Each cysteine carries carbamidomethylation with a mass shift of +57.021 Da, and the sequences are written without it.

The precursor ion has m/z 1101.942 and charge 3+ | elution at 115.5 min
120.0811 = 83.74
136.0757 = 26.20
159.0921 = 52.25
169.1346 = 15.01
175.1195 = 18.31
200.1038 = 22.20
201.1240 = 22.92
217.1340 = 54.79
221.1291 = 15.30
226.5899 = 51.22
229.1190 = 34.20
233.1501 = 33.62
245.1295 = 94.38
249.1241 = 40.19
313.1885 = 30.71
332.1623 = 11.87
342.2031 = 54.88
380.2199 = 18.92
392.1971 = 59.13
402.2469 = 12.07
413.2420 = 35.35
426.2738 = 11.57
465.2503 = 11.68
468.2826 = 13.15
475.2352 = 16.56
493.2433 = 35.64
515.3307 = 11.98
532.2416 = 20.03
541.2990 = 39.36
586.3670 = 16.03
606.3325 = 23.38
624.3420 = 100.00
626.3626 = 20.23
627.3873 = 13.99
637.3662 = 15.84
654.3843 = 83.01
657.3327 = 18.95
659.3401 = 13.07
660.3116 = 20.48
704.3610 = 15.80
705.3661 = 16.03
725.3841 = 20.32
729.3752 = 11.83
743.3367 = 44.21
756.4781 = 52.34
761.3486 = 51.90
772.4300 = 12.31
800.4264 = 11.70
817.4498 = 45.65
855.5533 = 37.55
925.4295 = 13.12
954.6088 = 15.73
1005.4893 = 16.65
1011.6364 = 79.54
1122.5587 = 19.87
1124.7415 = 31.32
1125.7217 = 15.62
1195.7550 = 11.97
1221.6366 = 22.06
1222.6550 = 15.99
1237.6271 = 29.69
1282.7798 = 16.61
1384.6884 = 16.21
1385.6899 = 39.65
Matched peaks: {"120.0811": "Imm-F", "159.0921": "Imm-W", "175.1195": "y1", "313.1885": "int GVVG", "402.2469": "y3", "468.2826": "int PVTGL", "515.3307": "y4", "586.3670": "y5", "756.4781": "y7", "855.5533": "y8", "954.6088": "y9", "1011.6364": "y10", "1122.5587": "b8", "1195.7550": "y12", "1221.6366": "b9", "1282.7798": "y13"}
Sequences that fit: {"WLHFFMLFVPVTGLWM[+15.9949]SALGVVGLALNLR": "probable"}
Formula: C161H243N37O34S2
Backbone bonds with an ion: 12 of 28
Organism: Arabidopsis thaliana

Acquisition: The sample was prepared from Arabidopsis thaliana. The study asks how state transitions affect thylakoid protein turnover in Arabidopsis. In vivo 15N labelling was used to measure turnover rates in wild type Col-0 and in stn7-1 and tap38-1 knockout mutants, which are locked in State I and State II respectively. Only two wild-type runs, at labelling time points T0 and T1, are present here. The sample: strain: Col-0; genotype: wild type; treatment: 15N metabolic labelling. Proteins were cut into peptides with trypsin. Acquired on Orbitrap Exploris 240 with HCD.